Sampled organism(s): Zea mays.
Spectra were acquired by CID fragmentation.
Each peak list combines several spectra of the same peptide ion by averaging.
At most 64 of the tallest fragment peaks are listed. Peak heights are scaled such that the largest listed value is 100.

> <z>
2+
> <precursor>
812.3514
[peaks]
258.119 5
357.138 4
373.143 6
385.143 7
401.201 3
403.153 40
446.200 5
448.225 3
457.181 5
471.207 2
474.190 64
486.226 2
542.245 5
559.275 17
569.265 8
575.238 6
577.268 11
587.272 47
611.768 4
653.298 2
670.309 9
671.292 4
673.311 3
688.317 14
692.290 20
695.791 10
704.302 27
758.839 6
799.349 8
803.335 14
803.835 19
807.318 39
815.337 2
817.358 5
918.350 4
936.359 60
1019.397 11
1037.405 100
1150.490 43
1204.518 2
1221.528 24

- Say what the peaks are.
  448.225 y3
577.268 y4
692.290 y5
807.318 y6
936.359 y7
1037.405 y8
1150.490 y9
1221.528 y10
704.302 y11 2+
403.153 b3
474.190 b4
587.272 b5
688.317 b6
817.358 b7
918.350 y7-H2O
1019.397 y8-H2O
695.791 y11-NH3 2+
385.143 b3-H2O
569.265 b5-H2O
670.309 b6-H2O
799.349 b7-H2O
446.200 a4
559.275 a5
803.335 parent-H2O 2+
803.835 parent-NH3 2+
258.119 WA internal
373.143 DWA internal
486.226 DWAL internal

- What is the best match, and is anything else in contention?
  TDWALTEDDEC[+57.0215]LR
Estimated probability: 0.99

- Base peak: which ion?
  Assignment for m/z 1037.405: y8, i.e. the last 8 residues (TEDDECLR), charge 1+.

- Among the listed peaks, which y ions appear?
  y3, y4, y5, y6, y7, y8, y9, y10 and y11.